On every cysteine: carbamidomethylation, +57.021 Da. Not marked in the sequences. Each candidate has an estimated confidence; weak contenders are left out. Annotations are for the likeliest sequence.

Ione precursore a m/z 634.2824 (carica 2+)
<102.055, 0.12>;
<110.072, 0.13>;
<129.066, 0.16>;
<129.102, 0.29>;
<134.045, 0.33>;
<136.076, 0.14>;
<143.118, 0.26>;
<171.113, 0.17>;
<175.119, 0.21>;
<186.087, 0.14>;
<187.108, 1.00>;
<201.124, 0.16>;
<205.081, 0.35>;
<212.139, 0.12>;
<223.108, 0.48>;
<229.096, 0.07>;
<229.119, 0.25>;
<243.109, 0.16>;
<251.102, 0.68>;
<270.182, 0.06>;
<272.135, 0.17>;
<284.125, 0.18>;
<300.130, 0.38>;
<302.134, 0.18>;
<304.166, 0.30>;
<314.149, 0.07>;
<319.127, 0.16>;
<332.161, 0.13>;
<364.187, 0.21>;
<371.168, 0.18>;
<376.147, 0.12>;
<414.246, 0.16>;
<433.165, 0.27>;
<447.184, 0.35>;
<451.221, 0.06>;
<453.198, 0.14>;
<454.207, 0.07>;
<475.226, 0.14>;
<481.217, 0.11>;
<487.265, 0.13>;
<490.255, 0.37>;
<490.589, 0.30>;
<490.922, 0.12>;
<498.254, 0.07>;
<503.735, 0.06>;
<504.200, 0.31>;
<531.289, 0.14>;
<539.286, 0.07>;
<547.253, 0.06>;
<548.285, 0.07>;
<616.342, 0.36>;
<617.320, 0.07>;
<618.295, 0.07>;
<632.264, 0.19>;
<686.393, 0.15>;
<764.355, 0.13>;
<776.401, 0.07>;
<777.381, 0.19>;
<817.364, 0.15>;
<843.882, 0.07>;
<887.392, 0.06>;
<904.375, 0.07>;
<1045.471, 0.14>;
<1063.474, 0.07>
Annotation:
134.045	y1
205.081	y2
319.127	y4
376.147	y5
433.165	y6
504.200	y7
632.264	y9
904.375	y13
251.102	b2
364.187	b3
451.221	b4
764.355	b9
1063.474	b14
547.253	b6-H2O
618.295	b7-H2O
1045.471	b14-H2O
223.108	a2
186.087	GGA internal
243.109	GGAG internal
136.076	immonium Y
Call: SYLSGGAGAAGGGGAD
ID confidence: 99%
Modified residues: none
Elemental formula: C51H78N16O22
Monoisotopic mass: 1266.5477 Da
Matched intensity: 34%
Protein match: Transcriptional repressor protein YY1 (YY1, P25490)
Position in protein: 184-199
Protein's organism: Homo sapiens
Observed mass: 1266.550 Da

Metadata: This sample is of Homo sapiens origin. Conditions of this sample: strain: U2OS; extract: His10-SUMO-2 conjugate purification (denaturing). MS/MS fragmentation: HCD.